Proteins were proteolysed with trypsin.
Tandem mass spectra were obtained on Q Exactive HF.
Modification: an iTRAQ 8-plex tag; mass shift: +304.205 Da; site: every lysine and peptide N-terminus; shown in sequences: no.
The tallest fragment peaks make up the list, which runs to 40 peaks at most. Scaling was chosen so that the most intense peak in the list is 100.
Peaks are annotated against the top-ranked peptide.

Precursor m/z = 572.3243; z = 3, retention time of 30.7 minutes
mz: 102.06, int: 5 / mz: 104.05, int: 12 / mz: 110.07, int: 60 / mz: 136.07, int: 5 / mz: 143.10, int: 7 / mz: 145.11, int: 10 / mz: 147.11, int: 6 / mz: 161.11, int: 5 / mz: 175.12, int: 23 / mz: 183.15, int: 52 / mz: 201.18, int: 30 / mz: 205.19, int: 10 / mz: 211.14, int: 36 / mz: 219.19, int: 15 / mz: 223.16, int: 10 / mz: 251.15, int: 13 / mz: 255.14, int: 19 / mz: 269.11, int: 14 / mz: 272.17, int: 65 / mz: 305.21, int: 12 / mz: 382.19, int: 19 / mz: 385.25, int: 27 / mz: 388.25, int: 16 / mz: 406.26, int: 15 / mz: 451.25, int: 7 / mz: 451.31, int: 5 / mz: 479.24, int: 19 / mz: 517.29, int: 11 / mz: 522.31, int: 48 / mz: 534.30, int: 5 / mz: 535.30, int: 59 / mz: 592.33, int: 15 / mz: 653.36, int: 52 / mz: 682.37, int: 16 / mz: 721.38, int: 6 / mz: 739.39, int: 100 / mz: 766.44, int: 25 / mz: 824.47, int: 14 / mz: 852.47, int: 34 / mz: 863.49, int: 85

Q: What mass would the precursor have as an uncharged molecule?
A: 1713.951 Da, obtained as 3 × (m/z − 1.00728).

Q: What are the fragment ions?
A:
| m/z | ion |
|---|---|
| 739.39 | b4 |
| 863.49 | y7 |
| 272.17 | y2 |
| 110.07 | H immonium |
| 535.30 | b2 |
| 183.15 | int(LP-CO) |
| 653.36 | y5 |
| 522.31 | y4 |
| 211.14 | int(LP) |
| 852.47 | b5 |
| 385.25 | y3 |
| 766.44 | y6 |
| 175.12 | y1 |
| 479.24 | int(PLMH) |
| 382.19 | int(LMH) |
| 255.14 | y2-NH3 |
| 682.37 | b3 |
| 592.33 | int(PLMHI) |
| 406.26 | b1 |
| 269.11 | int(MH) |
| 824.47 | a5 |
| 251.15 | int(HI) |
| 104.05 | M immonium |
| 305.21 | cleaved tag |
| 517.29 | b2-H2O |
| 223.16 | int(HI-CO) |
| 721.38 | b4-H2O |
| 102.06 | E immonium |

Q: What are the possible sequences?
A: TEFGLPLMHIPR
Posterior probability: 99%
Other contenders: nothing close

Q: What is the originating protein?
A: Trans-1,2-dihydrobenzene-1,2-diol dehydrogenase (A0A3Q1FQ52), residues 135 to 146 (not unique: other genes encoding it, 1).

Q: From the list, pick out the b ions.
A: b1, b2, b3, b4 and b5.